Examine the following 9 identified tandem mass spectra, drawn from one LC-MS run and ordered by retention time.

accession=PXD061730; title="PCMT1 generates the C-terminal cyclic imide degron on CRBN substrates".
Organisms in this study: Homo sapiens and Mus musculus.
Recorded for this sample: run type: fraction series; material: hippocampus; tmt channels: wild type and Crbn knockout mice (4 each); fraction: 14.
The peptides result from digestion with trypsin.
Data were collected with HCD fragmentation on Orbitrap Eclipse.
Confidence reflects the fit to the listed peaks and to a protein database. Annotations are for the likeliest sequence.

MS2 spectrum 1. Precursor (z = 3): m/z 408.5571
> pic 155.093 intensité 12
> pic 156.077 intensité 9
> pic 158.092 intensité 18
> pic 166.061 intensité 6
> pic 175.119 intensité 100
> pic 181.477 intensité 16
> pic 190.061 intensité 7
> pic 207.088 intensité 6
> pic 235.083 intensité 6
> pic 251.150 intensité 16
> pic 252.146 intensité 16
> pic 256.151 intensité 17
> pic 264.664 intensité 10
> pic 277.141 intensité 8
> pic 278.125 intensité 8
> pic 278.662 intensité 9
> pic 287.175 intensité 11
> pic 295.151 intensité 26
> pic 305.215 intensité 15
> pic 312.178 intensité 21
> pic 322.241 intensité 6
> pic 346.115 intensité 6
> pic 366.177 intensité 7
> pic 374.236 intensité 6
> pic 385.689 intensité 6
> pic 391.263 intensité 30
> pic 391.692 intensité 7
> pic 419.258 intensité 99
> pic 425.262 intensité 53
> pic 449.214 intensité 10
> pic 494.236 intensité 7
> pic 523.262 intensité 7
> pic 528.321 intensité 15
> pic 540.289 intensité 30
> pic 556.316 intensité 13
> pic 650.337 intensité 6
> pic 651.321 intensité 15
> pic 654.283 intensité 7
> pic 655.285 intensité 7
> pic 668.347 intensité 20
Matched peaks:
* 175.12 = y1
* 312.18 = y2
* 425.26 = y3
* 540.29 = y4
* 668.35 = y5
* 419.26 = b1
* 556.32 = b2
* 278.66 = b2^2
* 158.09 = y1-NH3
* 295.15 = y2-NH3
* 523.26 = y4-NH3
* 650.34 = y5-H2O
* 651.32 = y5-NH3
* 391.69 = b4-NH3^2
* 391.26 = a1
* 528.32 = a2
* 251.15 = int LH
* 366.18 = int DLH
* 494.24 = int HQDL
* 305.22 = intact tag
Best hit: (tmtpro)-NHQDLHR (firm, 99%)
Molecular formula: C45[13C]7H83N17[15N]2O15
Neutral mass: 1222.649 Da

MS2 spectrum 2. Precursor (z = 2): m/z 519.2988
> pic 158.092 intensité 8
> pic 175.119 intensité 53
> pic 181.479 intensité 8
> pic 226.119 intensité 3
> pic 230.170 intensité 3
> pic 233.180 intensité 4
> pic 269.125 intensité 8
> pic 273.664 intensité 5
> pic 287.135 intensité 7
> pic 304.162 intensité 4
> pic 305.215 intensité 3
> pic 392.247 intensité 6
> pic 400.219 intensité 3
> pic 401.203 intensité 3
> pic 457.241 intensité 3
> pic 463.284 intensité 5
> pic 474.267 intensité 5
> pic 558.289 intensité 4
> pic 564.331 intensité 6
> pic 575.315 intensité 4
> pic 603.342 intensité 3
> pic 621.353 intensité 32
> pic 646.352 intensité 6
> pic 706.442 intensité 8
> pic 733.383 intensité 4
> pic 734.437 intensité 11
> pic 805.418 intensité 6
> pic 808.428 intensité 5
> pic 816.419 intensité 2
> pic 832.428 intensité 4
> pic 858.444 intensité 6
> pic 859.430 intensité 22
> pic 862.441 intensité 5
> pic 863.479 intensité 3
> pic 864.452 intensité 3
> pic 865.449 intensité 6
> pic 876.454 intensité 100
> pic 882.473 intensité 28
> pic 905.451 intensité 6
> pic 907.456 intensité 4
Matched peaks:
* 175.12 = y1
* 304.16 = y2
* 474.27 = y4
* 575.32 = y5
* 646.35 = y6
* 392.25 = b1
* 463.28 = b2
* 564.33 = b3
* 621.35 = b4
* 734.44 = b5
* 863.48 = b6
* 158.09 = y1-NH3
* 287.14 = y2-NH3
* 400.22 = y3-NH3
* 457.24 = y4-NH3
* 558.29 = y5-NH3
* 603.34 = b4-H2O
* 706.44 = a5
* 401.20 = int TGLE
* 305.22 = intact tag
Best hit: (tmtpro)-SATGLER (firm, 99%)
Molecular formula: C37[13C]7H77N11[15N]2O15
Neutral mass: 1036.583 Da

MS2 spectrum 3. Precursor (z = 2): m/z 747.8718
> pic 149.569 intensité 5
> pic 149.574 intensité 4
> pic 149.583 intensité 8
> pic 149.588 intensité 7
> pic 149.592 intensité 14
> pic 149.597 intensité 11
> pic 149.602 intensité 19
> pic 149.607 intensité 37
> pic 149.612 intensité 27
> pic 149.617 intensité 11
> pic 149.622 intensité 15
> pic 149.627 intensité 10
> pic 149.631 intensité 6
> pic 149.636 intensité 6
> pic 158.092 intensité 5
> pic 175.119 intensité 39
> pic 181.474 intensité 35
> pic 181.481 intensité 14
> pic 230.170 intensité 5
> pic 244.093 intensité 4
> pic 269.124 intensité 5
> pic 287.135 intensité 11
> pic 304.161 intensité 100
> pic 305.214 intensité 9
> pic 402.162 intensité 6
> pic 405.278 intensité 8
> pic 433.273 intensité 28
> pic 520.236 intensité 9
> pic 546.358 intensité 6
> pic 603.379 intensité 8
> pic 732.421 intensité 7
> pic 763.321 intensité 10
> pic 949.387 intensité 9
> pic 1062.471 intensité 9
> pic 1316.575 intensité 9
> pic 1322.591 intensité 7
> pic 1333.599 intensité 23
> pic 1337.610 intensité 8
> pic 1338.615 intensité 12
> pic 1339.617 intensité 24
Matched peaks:
* 175.12 = y1
* 304.16 = y2
* 520.24 = y4
* 763.32 = y6
* 949.39 = y8
* 1062.47 = y9
* 433.27 = b1
* 546.36 = b2
* 603.38 = b3
* 732.42 = b4
* 158.09 = y1-NH3
* 287.14 = y2-NH3
* 402.16 = y3-NH3
* 405.28 = a1
* 244.09 = int EN
* 305.21 = intact tag
Best hit: (tmtpro)-QIGENETDER (firm, 99%)
Molecular formula: C54[13C]7H100N16[15N]2O25
Neutral mass: 1493.729 Da

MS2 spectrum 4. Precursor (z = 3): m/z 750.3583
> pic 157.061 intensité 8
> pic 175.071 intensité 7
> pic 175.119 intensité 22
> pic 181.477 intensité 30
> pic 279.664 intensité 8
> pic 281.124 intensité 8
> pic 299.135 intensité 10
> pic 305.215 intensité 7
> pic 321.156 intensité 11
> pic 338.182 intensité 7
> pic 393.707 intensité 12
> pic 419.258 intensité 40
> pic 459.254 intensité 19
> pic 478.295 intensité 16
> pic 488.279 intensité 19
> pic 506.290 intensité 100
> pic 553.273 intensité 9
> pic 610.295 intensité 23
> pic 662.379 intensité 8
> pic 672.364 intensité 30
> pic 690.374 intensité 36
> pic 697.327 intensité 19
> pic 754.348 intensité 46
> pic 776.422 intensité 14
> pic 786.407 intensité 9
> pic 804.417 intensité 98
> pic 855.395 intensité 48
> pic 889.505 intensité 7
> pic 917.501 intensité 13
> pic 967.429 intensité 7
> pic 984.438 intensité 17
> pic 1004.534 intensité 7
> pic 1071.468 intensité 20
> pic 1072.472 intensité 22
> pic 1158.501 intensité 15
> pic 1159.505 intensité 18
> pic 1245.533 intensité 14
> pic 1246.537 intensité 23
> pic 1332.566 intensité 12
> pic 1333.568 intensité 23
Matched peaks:
* 175.12 = y1
* 338.18 = y2
* 553.27 = y5
* 610.30 = y6
* 697.33 = y7
* 754.35 = y8
* 855.40 = y9
* 984.44 = y10
* 1071.47 = y11
* 1158.50 = y12
* 1245.53 = y13
* 1332.57 = y14
* 419.26 = b1
* 506.29 = b2
* 690.37 = b4
* 804.42 = b5
* 917.50 = b6
* 1004.53 = b7
* 321.16 = y2-NH3
* 488.28 = b2-H2O
* 672.36 = b4-H2O
* 786.41 = b5-H2O
* 478.30 = a2
* 662.38 = a4
* 776.42 = a5
* 889.51 = a6
* 157.06 = int SS-H2O
* 175.07 = int SS
* 281.12 = int PSN-H2O
* 299.14 = int PSN
* 305.22 = intact tag
* 1072.47 = y11 M+1
* 1159.51 = y12 M+1
Best hit: (tmtpro)-NSPSNLSSSSETGSGGGTYR (firm, 99%)
Molecular formula: C84[13C]7H146N26[15N]2O38
Neutral mass: 2248.053 Da

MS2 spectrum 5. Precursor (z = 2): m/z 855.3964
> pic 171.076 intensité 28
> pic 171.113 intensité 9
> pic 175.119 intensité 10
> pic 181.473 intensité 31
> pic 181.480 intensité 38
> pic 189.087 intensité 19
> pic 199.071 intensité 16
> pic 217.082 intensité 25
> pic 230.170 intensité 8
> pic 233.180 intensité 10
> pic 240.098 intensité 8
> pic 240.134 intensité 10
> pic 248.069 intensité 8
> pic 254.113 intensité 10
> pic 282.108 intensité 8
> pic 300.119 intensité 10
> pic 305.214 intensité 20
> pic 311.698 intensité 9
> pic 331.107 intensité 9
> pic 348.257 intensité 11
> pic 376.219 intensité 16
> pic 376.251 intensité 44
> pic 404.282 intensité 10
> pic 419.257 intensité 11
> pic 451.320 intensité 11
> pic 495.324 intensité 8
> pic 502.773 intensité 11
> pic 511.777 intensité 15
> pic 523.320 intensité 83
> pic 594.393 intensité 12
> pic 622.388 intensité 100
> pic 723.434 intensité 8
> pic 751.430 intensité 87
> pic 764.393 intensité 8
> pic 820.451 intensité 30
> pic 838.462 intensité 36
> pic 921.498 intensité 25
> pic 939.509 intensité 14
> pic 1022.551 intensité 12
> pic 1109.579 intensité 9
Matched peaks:
* 376.25 = b1
* 523.32 = b2
* 622.39 = b3
* 751.43 = b4
* 838.46 = b5
* 939.51 = b6
* 217.08 = y2-H2O
* 820.45 = b5-H2O
* 921.50 = b6-H2O
* 1022.55 = b7-H2O
* 1109.58 = b8-H2O
* 348.26 = a1
* 495.32 = a2
* 594.39 = a3
* 723.43 = a4
* 171.08 = int ST-H2O
* 189.09 = int ST
* 248.07 = int SC(cam)
* 305.21 = intact tag
Best hit: (tmtpro)-AFVESTTSC(cam)TSES (firm, 99%)
Molecular formula: C64[13C]7H113N15[15N]2O29S
Neutral mass: 1708.778 Da

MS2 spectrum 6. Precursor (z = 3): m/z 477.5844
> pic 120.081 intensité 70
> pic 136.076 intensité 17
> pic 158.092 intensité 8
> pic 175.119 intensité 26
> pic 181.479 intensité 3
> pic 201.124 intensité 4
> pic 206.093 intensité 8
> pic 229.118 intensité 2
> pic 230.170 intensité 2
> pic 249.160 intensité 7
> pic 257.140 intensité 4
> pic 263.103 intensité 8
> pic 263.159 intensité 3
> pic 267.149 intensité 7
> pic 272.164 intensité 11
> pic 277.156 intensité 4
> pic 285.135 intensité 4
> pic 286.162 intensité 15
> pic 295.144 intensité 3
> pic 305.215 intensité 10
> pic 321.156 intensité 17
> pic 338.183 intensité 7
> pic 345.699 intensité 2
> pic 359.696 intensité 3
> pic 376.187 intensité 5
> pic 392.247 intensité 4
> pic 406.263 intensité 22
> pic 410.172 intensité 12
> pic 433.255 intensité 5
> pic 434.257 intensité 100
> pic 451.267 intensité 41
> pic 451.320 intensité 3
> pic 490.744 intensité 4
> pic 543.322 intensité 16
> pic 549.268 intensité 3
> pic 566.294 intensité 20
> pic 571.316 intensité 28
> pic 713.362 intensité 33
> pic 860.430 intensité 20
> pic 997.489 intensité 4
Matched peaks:
* 175.12 = y1
* 338.18 = y2
* 451.27 = y3
* 566.29 = y4
* 713.36 = y5
* 860.43 = y6
* 997.49 = y7
* 434.26 = b1
* 571.32 = b2
* 286.16 = b2^2
* 359.70 = b3^2
* 490.74 = b5^2
* 158.09 = y1-NH3
* 321.16 = y2-NH3
* 433.26 = y3-H2O
* 549.27 = y4-NH3
* 277.16 = b2-H2O^2
* 406.26 = a1
* 543.32 = a2
* 201.12 = int DL-CO
* 229.12 = int DL
* 257.14 = int HF-CO
* 263.10 = int FD
* 267.15 = int FF-CO
* 285.14 = int HF
* 295.14 = int FF
* 376.19 = int FDL
* 410.17 = int FFD
* 120.08 = immonium F
* 136.08 = immonium Y
* 305.22 = intact tag
Best hit: (tmtpro)-EHFFDLYR (firm, 99%)
Molecular formula: C62[13C]7H96N14[15N]2O17
Neutral mass: 1429.731 Da

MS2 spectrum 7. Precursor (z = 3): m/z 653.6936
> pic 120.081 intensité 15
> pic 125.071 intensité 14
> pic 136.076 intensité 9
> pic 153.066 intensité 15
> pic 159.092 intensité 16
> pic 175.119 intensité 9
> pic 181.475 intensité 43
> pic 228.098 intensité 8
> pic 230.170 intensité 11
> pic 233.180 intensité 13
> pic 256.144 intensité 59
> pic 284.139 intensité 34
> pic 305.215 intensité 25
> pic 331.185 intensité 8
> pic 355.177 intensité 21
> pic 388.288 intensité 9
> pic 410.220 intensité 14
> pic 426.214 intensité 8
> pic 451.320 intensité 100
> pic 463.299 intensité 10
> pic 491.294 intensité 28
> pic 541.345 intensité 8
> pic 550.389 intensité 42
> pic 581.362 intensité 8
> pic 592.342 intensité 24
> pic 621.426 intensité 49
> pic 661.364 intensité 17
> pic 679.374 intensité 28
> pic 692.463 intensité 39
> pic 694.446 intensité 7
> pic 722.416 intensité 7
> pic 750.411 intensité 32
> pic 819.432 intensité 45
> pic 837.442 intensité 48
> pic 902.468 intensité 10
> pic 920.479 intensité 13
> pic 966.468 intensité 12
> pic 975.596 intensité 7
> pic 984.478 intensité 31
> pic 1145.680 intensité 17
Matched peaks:
* 451.32 = y1
* 550.39 = y2
* 621.43 = y3
* 692.46 = y4
* 975.60 = y6
* 491.29 = b1
* 592.34 = b2
* 679.37 = b3
* 750.41 = b4
* 837.44 = b5
* 984.48 = b6
* 661.36 = b3-H2O
* 819.43 = b5-H2O
* 920.48 = b6-CH4SO
* 966.47 = b6-H2O
* 463.30 = a1
* 722.42 = a4
* 256.14 = int PW-CO
* 284.14 = int PW
* 355.18 = int PWA
* 426.21 = int PWAA
* 159.09 = immonium W
* 305.22 = intact tag
Best hit: (tmtpro)-WTSASM(ox)PWAAVK(tmtpro) (firm, 99%)
Molecular formula: C78[13C]14H141N17[15N]4O23S
Neutral mass: 1958.059 Da

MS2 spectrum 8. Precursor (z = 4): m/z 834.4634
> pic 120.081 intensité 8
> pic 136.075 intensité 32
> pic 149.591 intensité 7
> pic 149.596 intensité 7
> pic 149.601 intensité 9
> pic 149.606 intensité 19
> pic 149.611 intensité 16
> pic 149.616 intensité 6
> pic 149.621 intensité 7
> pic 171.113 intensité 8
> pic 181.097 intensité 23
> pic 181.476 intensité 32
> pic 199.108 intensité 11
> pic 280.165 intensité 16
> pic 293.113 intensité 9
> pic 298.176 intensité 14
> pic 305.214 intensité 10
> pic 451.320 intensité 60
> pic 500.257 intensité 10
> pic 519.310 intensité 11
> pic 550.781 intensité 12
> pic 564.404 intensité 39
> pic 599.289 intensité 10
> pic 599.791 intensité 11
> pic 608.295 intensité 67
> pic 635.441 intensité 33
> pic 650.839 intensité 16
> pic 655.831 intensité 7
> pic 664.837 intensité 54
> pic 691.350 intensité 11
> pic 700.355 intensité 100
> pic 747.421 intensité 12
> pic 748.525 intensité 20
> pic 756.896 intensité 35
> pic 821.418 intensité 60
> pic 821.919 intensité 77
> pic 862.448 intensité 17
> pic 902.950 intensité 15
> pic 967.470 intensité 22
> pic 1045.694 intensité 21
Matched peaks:
* 451.32 = y1
* 564.40 = y2
* 635.44 = y3
* 748.53 = y4
* 1045.69 = y7
* 519.31 = b2
* 747.42 = b4
* 862.45 = b5
* 500.26 = b6^2
* 550.78 = b7^2
* 608.30 = b8^2
* 664.84 = b9^2
* 700.36 = b10^2
* 756.90 = b11^2
* 821.42 = b12^2
* 902.95 = b13^2
* 967.47 = b14^2
* 599.29 = b8-H2O^2
* 655.83 = b9-H2O^2
* 691.35 = b10-H2O^2
* 171.11 = int AV
* 181.10 = int PT-H2O
* 199.11 = int PT
* 280.17 = int VPT-H2O
* 293.11 = int EY
* 298.18 = int VPT
* 136.08 = immonium Y
* 305.21 = intact tag
* 599.79 = b8-H2O^2 M+1
* 821.92 = b12^2 M+1
Best hit: (tmtpro)-VDIDDHTDLAIEYEVSAVPTVLAIK(tmtpro) (firm, 99%)
Molecular formula: C138[13C]14H246N30[15N]4O48
Neutral mass: 3333.824 Da

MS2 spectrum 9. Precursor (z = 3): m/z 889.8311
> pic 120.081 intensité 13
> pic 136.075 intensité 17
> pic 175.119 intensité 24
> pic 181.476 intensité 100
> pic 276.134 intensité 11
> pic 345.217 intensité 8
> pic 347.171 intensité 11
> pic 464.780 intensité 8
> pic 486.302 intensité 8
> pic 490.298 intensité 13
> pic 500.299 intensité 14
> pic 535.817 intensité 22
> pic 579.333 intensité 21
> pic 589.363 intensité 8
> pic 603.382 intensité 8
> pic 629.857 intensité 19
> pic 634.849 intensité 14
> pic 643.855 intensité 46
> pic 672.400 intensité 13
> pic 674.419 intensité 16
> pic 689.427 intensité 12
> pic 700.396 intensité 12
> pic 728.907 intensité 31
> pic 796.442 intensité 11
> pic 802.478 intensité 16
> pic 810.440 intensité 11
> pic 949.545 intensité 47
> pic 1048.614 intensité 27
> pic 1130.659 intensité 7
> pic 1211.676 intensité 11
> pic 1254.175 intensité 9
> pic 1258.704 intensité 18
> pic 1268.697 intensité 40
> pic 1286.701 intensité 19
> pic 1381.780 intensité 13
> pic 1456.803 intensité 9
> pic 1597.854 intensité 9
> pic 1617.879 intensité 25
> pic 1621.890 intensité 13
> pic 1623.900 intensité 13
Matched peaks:
* 175.12 = y1
* 490.30 = y4
* 603.38 = y5
* 674.42 = y6
* 802.48 = y7
* 949.55 = y8
* 1048.61 = y9
* 1211.68 = y10
* 1268.70 = y11
* 634.85 = y11^2
* 1381.78 = y12
* 1597.85 = y14
* 689.43 = b3
* 345.22 = b3^2
* 464.78 = b6^2
* 500.30 = b7^2
* 535.82 = b8^2
* 579.33 = b9^2
* 1286.70 = b10
* 643.86 = b10^2
* 700.40 = b11^2
* 1456.80 = b12
* 728.91 = b12^2
* 810.44 = b13^2
* 672.40 = b3-NH3
* 1258.70 = a10
* 276.13 = int FQ
* 347.17 = int FQA
* 120.08 = immonium F
* 136.08 = immonium Y
Best hit: (tmtpro)-LRDPAAAASELGYVFQAITLTR (firm, 99%)
Molecular formula: C114[13C]7H196N30[15N]2O35
Neutral mass: 2666.471 Da